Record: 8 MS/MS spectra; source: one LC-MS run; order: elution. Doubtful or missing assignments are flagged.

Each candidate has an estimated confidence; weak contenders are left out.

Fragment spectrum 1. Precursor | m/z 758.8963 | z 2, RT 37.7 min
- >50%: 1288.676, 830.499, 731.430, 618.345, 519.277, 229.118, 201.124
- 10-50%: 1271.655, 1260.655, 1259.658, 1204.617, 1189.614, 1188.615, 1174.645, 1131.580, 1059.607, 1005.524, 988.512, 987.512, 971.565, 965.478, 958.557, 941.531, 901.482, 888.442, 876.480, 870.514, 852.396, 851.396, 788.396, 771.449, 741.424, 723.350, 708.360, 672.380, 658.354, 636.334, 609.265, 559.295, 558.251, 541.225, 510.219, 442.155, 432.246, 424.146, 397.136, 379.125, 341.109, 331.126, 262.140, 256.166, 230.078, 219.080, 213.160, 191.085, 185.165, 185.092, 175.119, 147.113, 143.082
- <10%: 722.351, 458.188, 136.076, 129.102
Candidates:
1. VENN(+0.98)TQVIVSGIDK (confidence 85%)
2. VEN(+0.98)NTQVIVSGIDK (confidence 10%)
The site of the modification is ambiguous.
Modifications: deamidation on N4
Explained intensity: 58%
Organism: Synechocystis sp.
Order not shown by the fragments: V1-E2, N3-N4, G11-I12
Explained peaks (top candidate): y1-18 at 129.102 | y1 at 147.113 | internal-VI-28 at 185.165 | a2 at 201.124 | internal-VI at 213.160 | b2 at 229.118 | internal-NN(+0.98) at 230.078 | y2 at 262.140 | internal-NN(+0.98)T at 331.126 | y4 at 432.246 | b4 at 458.188 | y5 at 519.277 | b5-18 at 541.225 | y6 at 618.345 | y12-17^2+ at 636.334 | y7 at 731.430 | y8 at 830.499 | y9-17 at 941.531 | y9 at 958.557 | y10 at 1059.607 | y12-17 at 1271.655 | y12 at 1288.676

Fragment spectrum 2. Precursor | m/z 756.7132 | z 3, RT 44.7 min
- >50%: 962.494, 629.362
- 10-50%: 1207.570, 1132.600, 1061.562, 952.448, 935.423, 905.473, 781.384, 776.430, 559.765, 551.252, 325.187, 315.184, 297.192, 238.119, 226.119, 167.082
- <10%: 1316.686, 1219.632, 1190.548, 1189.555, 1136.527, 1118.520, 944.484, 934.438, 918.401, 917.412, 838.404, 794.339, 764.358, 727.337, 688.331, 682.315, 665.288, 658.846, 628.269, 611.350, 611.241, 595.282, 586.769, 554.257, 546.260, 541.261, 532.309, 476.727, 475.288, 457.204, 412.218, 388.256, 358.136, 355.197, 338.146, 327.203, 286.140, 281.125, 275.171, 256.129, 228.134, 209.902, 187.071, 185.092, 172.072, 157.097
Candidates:
1. GPAVN(+0.98)NQVGNPSAVGEFPGSLGAK (confidence 55%)
2. GPAVNN(+0.98)QVGNPSAVGEFPGSLGAK (confidence 45%)
The site of the modification is ambiguous.
Organism: Synechocystis sp.
Explained peaks (top candidate): internal-VG at 157.097 | internal-PS-18 at 167.082 | internal-GN at 172.072 | internal-PS at 185.092 | internal-GE at 187.071 | b3 at 226.119 | internal-QV at 228.134 | internal-PSA-18 at 238.119 | internal-PSA at 256.129 | y3 at 275.171 | internal-AVN(+0.98) at 286.140 | a4 at 297.192 | y7^2+ at 315.184 | b4 at 325.187 | internal-PSAV at 355.197 | internal-N(+0.98)NQ at 358.136 | y4 at 388.256 | internal-PSAVG at 412.218 | internal-VN(+0.98)NQ at 457.204 | y5 at 475.288 | y6 at 532.309 | internal-PSAVGE at 541.261 | b6 at 554.257 | y7-18 at 611.350 | y7 at 629.362 | y14^2+ at 658.846 | b7-17 at 665.288 | b7 at 682.315 | b8-17 at 764.358 | y8 at 776.430 | b8 at 781.384 | b9 at 838.404 | y9 at 905.473 | b10-18 at 934.438 | b10-17 at 935.423 | y10-18 at 944.484 | b10 at 952.448 | y10 at 962.494 | y11 at 1061.562 | b12-18 at 1118.520 | y12 at 1132.600 | b12 at 1136.527 | b13-18 at 1189.555 | b13-17 at 1190.548 | b13 at 1207.570 | y13 at 1219.632 | y14 at 1316.686

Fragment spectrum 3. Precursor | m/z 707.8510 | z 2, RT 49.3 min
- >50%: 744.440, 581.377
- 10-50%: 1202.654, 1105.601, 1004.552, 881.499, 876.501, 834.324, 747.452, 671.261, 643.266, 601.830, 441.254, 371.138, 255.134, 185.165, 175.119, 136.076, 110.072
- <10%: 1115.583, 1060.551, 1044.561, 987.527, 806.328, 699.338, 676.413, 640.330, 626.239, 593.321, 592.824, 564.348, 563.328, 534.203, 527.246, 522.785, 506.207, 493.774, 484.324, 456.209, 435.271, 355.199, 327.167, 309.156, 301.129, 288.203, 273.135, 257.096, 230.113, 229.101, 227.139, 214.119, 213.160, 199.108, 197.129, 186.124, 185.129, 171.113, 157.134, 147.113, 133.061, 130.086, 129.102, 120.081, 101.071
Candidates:
1. C(+39.99)LNYHYPPIVR (confidence 75%)
2. something unlisted (confidence 25%)
Explained peaks: immonium H at 110.072 | immonium Y at 136.076 | y1 at 175.119 | internal-IV-28 at 185.165 | internal-IV at 213.160 | a2 at 229.101 | b2 at 257.096 | internal-YH-28 at 273.135 | internal-YH at 301.129 | b3 at 371.138 | y7^2+ at 441.254 | y4 at 484.324 | b8-17^2+ at 506.207 | y8^2+ at 522.785 | b4 at 534.203 | y5-17 at 564.348 | y5 at 581.377 | a5 at 643.266 | b5 at 671.261 | precursor-17^2+ at 699.338 | y6 at 744.440 | a6 at 806.328 | b6 at 834.324 | y7 at 881.499 | y8 at 1044.561

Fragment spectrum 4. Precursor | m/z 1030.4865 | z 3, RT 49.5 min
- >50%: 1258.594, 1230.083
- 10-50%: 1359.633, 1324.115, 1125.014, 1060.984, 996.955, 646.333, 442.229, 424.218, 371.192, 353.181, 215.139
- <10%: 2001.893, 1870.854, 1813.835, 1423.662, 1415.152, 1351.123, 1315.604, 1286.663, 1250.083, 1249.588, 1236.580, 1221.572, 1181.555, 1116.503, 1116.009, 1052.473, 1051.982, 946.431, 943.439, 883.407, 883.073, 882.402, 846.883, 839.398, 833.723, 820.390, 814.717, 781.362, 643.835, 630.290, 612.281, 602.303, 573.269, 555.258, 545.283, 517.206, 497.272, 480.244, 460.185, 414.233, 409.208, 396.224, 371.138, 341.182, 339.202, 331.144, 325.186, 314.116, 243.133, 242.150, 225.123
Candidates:
1. EIQAMGPLQQTQAMC(+57.02)DLANRADTPLC(+57.02)R picked at isotope +1 (confidence 99%)
Modifications: carbamidomethylation on C15 and carbamidomethylation on C26
Explained intensity: 88%
Organism: Synechocystis sp.
Order not shown by the fragments: E1-I2, C15-D16, L17-D22, P24-R27
Explained peaks: a2 at 215.139 | b2-18 at 225.123 | internal-IQ at 242.150 | b2 at 243.133 | internal-QAM at 331.144 | internal-PLQ at 339.202 | b3-18 at 353.181 | b3 at 371.192 | internal-GPLQ at 396.224 | a4 at 414.233 | b4-18 at 424.218 | b4 at 442.229 | internal-C(+57.02)DLA at 460.185 | y4 at 545.283 | b5-18 at 555.258 | b5 at 573.269 | b6-18 at 612.281 | b6 at 630.290 | y11^2+ at 643.835 | y5 at 646.333 | y13^2+ at 781.362 | y14^2+ at 846.883 | y15^2+ at 882.402 | y16^2+ at 946.431 | y17^2+ at 996.955 | y18-18^2+ at 1051.982 | y18-17^2+ at 1052.473 | y18^2+ at 1060.984 | y19-18^2+ at 1116.009 | y19-17^2+ at 1116.503 | y19^2+ at 1125.014 | y20^2+ at 1181.555 | y21-17^2+ at 1221.572 | y21^2+ at 1230.083 | y22-18^2+ at 1249.588 | y22-17^2+ at 1250.083 | y22^2+ at 1258.594 | y11 at 1286.663 | y23-17^2+ at 1315.604 | y23^2+ at 1324.115 | y24-17^2+ at 1351.123 | y24^2+ at 1359.633 | y25-17^2+ at 1415.152 | y25^2+ at 1423.662

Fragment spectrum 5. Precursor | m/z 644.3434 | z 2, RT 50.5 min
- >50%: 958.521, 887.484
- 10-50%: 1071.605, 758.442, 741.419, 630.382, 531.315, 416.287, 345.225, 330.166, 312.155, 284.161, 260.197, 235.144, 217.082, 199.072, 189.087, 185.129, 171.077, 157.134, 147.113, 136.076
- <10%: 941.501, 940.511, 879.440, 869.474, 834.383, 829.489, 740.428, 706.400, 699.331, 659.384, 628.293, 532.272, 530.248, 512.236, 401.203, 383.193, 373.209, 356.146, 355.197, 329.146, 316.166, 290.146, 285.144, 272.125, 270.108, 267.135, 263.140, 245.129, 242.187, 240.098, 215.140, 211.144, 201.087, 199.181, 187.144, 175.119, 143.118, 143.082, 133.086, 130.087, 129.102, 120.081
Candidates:
1. N(+0.98)TIAEQVN(+0.98)GVLK (confidence 99%)
Modifications: deamidation on N1 and deamidation on N8
Explained intensity: 72%
Organism: Synechocystis sp.
Order not shown by the fragments: N1-T2, G9-V10
Explained peaks: y1-18 at 129.102 | y1-17 at 130.087 | y1 at 147.113 | internal-IA-28 at 157.134 | internal-IA at 185.129 | internal-TI-28 at 187.144 | a2 at 189.087 | b2-18 at 199.072 | internal-AE at 201.087 | internal-TI at 215.140 | b2 at 217.082 | y2-18 at 242.187 | y2 at 260.197 | internal-VN(+0.98)G at 272.125 | b3-18 at 312.155 | internal-AEQ at 329.146 | b3 at 330.166 | a4 at 373.209 | b4-18 at 383.193 | b4 at 401.203 | y4 at 416.287 | b5-18 at 512.236 | b5 at 530.248 | y5 at 531.315 | y6 at 630.382 | y7-17 at 741.419 | y7 at 758.442 | y8-18 at 869.474 | y8 at 887.484 | y9-18 at 940.511 | y9-17 at 941.501 | y9 at 958.521 | y10 at 1071.605

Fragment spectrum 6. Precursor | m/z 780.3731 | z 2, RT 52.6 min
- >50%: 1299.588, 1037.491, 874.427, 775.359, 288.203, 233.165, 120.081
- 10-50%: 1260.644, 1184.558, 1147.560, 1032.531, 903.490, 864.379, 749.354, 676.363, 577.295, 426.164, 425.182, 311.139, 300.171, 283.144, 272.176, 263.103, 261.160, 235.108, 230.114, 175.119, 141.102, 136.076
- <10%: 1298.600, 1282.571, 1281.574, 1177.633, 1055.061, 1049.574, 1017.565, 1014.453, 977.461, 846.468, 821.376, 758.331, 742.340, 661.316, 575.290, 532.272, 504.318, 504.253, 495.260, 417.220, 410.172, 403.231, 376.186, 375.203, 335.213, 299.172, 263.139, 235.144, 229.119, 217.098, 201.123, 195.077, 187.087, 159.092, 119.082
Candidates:
1. FLN(+0.98)FYVNEEDIR (confidence 99%)
Modifications: deamidation on N3
Explained intensity: 66%
Organism: Synechocystis sp.
Order not shown by the fragments: F1-L2
Explained peaks: immonium F at 120.081 | immonium Y at 136.076 | y1 at 175.119 | internal-LN(+0.98)-28 at 201.123 | internal-LN(+0.98) at 229.119 | a2 at 233.165 | internal-N(+0.98)F-28 at 235.108 | internal-YV-28 at 235.144 | b2 at 261.160 | internal-N(+0.98)F at 263.103 | internal-YV at 263.139 | internal-FY-28 at 283.144 | y2 at 288.203 | internal-FY at 311.139 | b3 at 376.186 | y3 at 403.231 | internal-N(+0.98)FY at 426.164 | y4 at 532.272 | y5 at 661.316 | y6-17 at 758.331 | y6 at 775.359 | y7 at 874.427 | y8 at 1037.491 | y9 at 1184.558 | y10-18 at 1281.574 | y10-17 at 1282.571 | y10 at 1299.588

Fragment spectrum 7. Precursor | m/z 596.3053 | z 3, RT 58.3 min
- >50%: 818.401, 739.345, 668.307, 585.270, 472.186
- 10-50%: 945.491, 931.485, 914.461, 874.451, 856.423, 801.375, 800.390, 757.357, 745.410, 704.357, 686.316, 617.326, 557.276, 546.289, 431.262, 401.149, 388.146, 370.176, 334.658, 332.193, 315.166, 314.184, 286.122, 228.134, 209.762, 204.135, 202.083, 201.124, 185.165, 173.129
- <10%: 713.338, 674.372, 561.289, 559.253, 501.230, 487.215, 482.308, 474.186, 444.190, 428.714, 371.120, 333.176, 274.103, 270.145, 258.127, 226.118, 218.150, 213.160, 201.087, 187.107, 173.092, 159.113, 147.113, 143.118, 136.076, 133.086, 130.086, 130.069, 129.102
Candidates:
1. (+26.02)-MQDAITAVINSADVQGK (confidence 85%)
2. something unlisted (confidence 15%)
Modifications: an acetaldehyde adduct on the N-terminus
Explained intensity: 77%
Organism: Synechocystis sp.
Order not shown by the fragments: M1-Q2
Explained peaks: y1-18 at 129.102 | a1 at 130.069 | y1-17 at 130.086 | y1 at 147.113 | internal-TA at 173.092 | internal-VI-28 at 185.165 | y2-17 at 187.107 | internal-NS at 202.083 | y2 at 204.135 | internal-VI at 213.160 | internal-IN at 228.134 | a2 at 258.127 | internal-SAD at 274.103 | b2 at 286.122 | y3-18 at 314.184 | y3-17 at 315.166 | y3 at 332.193 | internal-NSAD at 388.146 | b3 at 401.149 | y4 at 431.262 | a4 at 444.190 | b4 at 472.186 | y5 at 546.289 | a5 at 557.276 | b5 at 585.270 | y6 at 617.326 | b6-18 at 668.307 | b6 at 686.316 | y7 at 704.357 | b7-18 at 739.345 | b7 at 757.357 | y8-18 at 800.390 | y8-17 at 801.375 | y8 at 818.401 | b8 at 856.423 | y9-17 at 914.461 | y9 at 931.485

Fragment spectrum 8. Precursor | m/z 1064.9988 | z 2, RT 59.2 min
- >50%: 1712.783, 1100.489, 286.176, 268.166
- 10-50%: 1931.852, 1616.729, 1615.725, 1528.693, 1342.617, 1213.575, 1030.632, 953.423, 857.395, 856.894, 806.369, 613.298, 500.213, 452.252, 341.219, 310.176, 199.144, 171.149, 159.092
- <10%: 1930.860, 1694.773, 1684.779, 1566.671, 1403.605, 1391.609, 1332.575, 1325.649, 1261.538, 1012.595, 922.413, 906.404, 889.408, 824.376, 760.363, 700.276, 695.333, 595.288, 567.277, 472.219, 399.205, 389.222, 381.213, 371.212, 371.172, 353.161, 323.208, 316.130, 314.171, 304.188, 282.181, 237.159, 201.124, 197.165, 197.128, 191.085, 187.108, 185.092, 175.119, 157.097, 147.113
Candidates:
1. VVSMPSWELFET(+27.99)QDAAYK (confidence 90%)
Modifications: formylation on T12
Explained intensity: 84%
Organism: Synechocystis sp.
Order not shown by the fragments: none
Explained peaks: y1 at 147.113 | internal-PS-28 at 157.097 | immonium W at 159.092 | a2 at 171.149 | internal-PS at 185.092 | internal-VS at 187.108 | b2 at 199.144 | b3-18 at 268.166 | b3 at 286.176 | y2 at 310.176 | internal-WE at 316.130 | internal-PSW-18 at 353.161 | internal-PSW at 371.172 | y3 at 381.213 | b4-18 at 399.205 | y4 at 452.252 | internal-PSWE at 500.213 | y5 at 567.277 | internal-PSWEL at 613.298 | y6 at 695.333 | internal-PSWELF at 760.363 | y7-18 at 806.369 | y7 at 824.376 | y14^2+ at 856.894 | y14^2+ M+1 at 857.395 | y15^2+ at 922.413 | y8 at 953.423 | y9 at 1100.489 | y10 at 1213.575 | y11 at 1342.617 | y12 at 1528.693 | y13 at 1615.725 | y13 M+1 at 1616.729 | y14-18 at 1694.773 | y14 at 1712.783 | y16 at 1930.860 | y16 M+1 at 1931.852

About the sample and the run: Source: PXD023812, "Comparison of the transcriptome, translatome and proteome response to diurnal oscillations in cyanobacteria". The sample was prepared from Synechocystis sp. PCC 6803 substr. GT-I. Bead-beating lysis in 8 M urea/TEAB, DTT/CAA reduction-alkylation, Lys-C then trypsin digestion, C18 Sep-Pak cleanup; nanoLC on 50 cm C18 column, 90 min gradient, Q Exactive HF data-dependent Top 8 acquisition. Conditions of this sample: strain: PCC 6803 substrain GT-I; material: cells; medium: BG-11; setting: turbidostat photobioreactor, artificial day-night light regime, 7% CO2. The proteins underwent trypsin digestion. Instrument: Q Exactive HF; fragmentation: HCD.